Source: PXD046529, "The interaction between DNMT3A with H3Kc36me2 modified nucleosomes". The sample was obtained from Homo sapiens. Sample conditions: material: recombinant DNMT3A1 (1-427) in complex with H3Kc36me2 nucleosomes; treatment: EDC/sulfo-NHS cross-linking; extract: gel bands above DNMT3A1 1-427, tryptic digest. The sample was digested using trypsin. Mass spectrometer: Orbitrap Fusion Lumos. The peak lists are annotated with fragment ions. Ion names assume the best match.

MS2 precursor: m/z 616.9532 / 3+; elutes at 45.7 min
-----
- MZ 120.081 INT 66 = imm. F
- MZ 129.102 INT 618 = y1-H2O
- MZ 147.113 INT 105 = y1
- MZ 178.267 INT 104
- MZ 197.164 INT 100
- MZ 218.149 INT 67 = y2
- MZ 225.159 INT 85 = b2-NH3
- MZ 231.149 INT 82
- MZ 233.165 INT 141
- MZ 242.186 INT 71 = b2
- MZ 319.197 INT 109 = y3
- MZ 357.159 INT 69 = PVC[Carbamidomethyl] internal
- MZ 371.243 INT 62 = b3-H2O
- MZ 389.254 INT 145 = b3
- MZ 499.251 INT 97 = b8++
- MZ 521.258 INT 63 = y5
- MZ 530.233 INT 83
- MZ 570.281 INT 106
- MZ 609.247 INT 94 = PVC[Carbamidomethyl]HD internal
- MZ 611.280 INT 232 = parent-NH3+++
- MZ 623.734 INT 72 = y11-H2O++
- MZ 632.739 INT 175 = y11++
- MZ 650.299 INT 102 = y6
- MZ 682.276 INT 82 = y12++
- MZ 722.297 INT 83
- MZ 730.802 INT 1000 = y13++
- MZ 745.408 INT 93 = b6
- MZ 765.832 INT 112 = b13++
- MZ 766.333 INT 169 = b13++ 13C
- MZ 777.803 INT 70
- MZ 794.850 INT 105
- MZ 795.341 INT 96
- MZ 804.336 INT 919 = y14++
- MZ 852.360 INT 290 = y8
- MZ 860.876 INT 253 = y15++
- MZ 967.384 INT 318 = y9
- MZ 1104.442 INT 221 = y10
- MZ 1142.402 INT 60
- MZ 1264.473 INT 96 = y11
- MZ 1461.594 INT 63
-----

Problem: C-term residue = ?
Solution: It is lysine (K).

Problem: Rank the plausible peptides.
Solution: KLFPVC[Carbamidomethyl]HDSDESDTAK (confidence 99%)